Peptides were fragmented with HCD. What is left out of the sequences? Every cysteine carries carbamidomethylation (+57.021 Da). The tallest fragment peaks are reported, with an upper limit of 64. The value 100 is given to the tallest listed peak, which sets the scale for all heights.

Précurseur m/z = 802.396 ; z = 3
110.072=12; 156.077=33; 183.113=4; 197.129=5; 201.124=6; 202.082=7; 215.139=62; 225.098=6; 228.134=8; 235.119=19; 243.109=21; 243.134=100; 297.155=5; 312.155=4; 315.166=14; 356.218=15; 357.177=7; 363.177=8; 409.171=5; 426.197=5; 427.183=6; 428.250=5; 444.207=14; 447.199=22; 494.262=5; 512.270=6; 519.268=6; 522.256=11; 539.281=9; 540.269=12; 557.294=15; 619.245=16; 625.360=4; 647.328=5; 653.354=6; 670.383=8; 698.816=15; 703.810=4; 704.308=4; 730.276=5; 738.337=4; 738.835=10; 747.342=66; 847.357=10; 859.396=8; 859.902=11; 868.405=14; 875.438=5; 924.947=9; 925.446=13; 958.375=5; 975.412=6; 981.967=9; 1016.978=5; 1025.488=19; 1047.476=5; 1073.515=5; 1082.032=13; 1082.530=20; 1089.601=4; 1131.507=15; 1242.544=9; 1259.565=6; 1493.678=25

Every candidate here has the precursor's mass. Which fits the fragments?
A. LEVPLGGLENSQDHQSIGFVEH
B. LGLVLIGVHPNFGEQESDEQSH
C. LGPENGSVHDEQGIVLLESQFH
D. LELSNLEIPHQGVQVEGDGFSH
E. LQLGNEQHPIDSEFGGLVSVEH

D, sequence LELSNLEIPHQGVQVEGDGFSH. Matched b and y ions stand at 3 for A, 3 for B, 1 for C, 20 for D and 3 for E.

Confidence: high
Labelled peaks:
- 110.072: immonium H
- 156.077: y1
- 183.113: int(LS-H2O)
- 201.124: int(LS)
- 202.082: int(SN)
- 215.139: a2
- 225.098: y2-H2O
- 228.134: int(NL)
- 235.119: int(PH)
- 243.109: y2
- 243.134: b2
- 297.155: int(LSN-H2O)
- 315.166: int(LSN)
- 356.218: b3
- 357.177: int(NLE)
- 363.177: int(PHQ)
- 428.250: int(LSNL)
- 444.207: int(ELSN)
- 447.199: y4
- 519.268: int(PHQGV)
- 539.281: b5-H2O
- 540.269: b5-NH3
- 557.294: b5
- 619.245: y6
- 647.328: int(PHQGVQ)
- 653.354: b6-NH3
- 670.383: b6
- 698.816: y13(2+)
- 730.276: y7-H2O
- 738.337: y14-H2O(2+)
- 738.835: y14-NH3(2+)
- 747.342: y14(2+)
- 847.357: y8
- 859.396: y16-H2O(2+)
- 859.902: y16-H2O(2+) isotope
- 868.405: y16(2+)
- 924.947: y17(2+)
- 925.446: y17(2+) isotope
- 975.412: y9
- 981.967: y18(2+)
- 1016.978: y19-NH3(2+)
- 1025.488: y19(2+)
- 1082.032: b20(2+)
- 1082.530: b20(2+) isotope
- 1131.507: y11
- 1242.544: y12-NH3
- 1259.565: y12
- 1493.678: y14